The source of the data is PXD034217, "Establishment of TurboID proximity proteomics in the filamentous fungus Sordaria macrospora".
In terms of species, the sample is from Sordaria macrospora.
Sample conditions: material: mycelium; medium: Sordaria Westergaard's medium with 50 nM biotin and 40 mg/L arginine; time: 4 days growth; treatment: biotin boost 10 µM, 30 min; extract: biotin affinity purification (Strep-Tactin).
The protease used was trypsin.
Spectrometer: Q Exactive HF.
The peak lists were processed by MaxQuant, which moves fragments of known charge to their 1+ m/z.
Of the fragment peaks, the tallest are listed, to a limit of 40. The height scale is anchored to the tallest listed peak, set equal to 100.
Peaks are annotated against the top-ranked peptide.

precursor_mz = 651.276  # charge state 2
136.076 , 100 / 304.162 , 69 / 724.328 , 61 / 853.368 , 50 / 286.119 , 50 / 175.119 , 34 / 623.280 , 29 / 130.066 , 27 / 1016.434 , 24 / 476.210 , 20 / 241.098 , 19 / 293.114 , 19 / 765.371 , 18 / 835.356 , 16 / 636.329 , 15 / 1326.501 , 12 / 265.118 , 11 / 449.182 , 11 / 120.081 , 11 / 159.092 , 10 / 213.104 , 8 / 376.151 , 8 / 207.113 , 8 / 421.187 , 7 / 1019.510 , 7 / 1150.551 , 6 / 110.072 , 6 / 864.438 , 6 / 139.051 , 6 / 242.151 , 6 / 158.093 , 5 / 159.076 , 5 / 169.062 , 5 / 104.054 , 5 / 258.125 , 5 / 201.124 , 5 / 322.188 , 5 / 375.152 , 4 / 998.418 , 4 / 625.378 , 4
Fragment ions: 120.081 = imm(F), 136.076 = imm(Y), 158.093 = y1-NH3, 159.092 = imm(W), 175.119 = y1, 258.125 = a2, 265.118 = internal YE-CO, 286.119 = b2, 293.114 = internal YE, 304.162 = y2, 421.187 = a3, 449.182 = b3, 476.210 = y4, 623.280 = y5, 724.328 = y6, 835.356 = y7-H2O, 853.368 = y7, 998.418 = y8-H2O, 1016.434 = y8
Top hit: [+27.9949]-WAYETFGDER [fairly high, 90%]
PTMs: formylation on the N-terminus
Formula: C59H76N14O20
Monoisotopic mass: 1300.5360 Da
Backbone bonds with an ion: 7 of 9
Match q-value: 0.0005
Source protein: Biotin carboxylase (SMACR_09567, A0A8S8ZG96)
Protein positions: 74-83
Protein's organism: Sordaria macrospora
Precursor neutral mass: 1300.537 Da
Residues whose order the peaks leave open: W1-A2, G7-D8